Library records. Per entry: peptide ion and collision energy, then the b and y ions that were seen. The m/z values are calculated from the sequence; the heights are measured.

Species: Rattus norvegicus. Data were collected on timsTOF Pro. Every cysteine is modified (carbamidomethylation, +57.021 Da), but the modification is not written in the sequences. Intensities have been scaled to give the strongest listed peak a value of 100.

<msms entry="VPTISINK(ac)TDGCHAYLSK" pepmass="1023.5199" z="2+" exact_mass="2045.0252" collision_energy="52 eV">
<mzs>298.176 347.229 411.260 498.292 510.292 581.329 611.376 718.388 725.419 878.419 895.525 935.440 996.572 1050.467 1111.599 1151.515 1321.620 1328.651 1435.663 1548.748 1635.780</mzs>
<intensities>48.7 42.9 40.3 100.0 60.2 64.9 46.1 33.5 70.7 18.3 37.2 72.3 32.5 25.7 45.0 24.6 23.0 5.8 9.9 38.7 17.3</intensities>
<assignment>"b3+" "y3+" "b4+" "b5+" "y4+" "y5+" "b6+" "y6+" "b7+" "y7+" "b8+" "y8+" "b9+" "y9+" "b10+" "y10+" "y11+" "b12+" "y12+" "y13+" "y14+"</assignment>
</msms>

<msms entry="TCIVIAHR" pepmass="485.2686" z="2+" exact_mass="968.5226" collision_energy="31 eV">
<mzs>262.086 312.178 375.170 383.215 474.238 496.299 587.322 595.367 658.359 708.452 868.482</mzs>
<intensities>33.9 26.5 42.0 44.9 19.6 51.9 8.6 100.0 13.5 97.1 42.8</intensities>
<assignment>"b2+" "y2+" "b3+" "y3+" "b4+" "y4+" "b5+" "y5+" "b6+" "y6+" "y7+"</assignment>
</msms>

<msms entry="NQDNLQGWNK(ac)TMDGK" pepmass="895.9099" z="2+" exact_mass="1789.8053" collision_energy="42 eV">
<mzs>243.109 319.161 358.136 450.202 472.179 551.249 585.263 713.321 721.355 770.343 835.398 956.422 1021.477 1070.465 1078.499 1206.557 1240.571 1548.711</mzs>
<intensities>42.7 51.0 54.5 61.5 51.8 88.1 100.0 14.0 64.4 39.9 39.2 40.6 48.2 30.8 59.4 6.3 35.0 37.1</intensities>
<assignment>"b2+" "y3+" "b3+" "y4+" "b4+" "y5+" "b5+" "b6+" "y6+" "b7+" "y7+" "b8+" "y8+" "b9+" "y9+" "y10+" "b10+" "y13+"</assignment>
</msms>